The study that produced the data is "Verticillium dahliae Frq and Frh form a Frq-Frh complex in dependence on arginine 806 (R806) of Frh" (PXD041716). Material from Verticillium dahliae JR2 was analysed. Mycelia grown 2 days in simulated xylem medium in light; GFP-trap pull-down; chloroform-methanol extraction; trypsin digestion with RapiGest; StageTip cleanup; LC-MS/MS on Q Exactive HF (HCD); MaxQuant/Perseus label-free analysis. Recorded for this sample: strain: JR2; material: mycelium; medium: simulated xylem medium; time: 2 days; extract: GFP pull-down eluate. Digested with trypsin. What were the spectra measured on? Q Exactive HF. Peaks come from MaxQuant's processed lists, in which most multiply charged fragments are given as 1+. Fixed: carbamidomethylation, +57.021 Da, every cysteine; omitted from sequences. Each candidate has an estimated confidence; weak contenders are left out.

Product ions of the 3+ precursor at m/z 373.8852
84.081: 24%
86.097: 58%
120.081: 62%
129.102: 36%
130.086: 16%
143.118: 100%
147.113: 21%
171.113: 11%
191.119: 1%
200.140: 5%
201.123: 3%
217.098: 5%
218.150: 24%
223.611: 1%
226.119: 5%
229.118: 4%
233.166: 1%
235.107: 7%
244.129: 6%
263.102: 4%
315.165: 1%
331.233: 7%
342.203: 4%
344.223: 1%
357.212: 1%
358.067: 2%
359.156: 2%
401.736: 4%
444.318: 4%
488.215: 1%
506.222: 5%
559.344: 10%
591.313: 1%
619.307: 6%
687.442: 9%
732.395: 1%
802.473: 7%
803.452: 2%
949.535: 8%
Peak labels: 84.081 -> imm. K-NH3; 86.097 -> imm. L/I; 120.081 -> imm. F; 129.102 -> y1-H2O+; 130.086 -> y1-NH3+; 143.118 -> a2+; 147.113 -> y1+; 171.113 -> b2+; 200.140 -> y2-H2O+; 201.123 -> y2-NH3+; 218.150 -> y2+; 229.118 -> int(DL); 235.107 -> int(FD-CO); 244.129 -> int(DK); 263.102 -> int(FD); 331.233 -> y3+; 342.203 -> int(DLI); 344.223 -> y6++; 357.212 -> int(KDL); 359.156 -> int(DKD); 401.736 -> y7++; 444.318 -> y4+; 506.222 -> int(FDKD); 559.344 -> y5+; 687.442 -> y6+; 802.473 -> y7+; 949.535 -> y8+
Likeliest peptide: GLFDKDLIAK
Confidence: 99%
Other contenders: none in contention
Elemental formula: C52H86N12O15 | Calculated mass: 1118.6336 Da | Precursor error: +0.2 ppm | Intensity explained: 94% | Backbone bonds with an ion: 8 of 9 | Protein: Formate dehydrogenase (BJF96_g1329, A0AA44WQ41) | Neutral mass: 1118.634 Da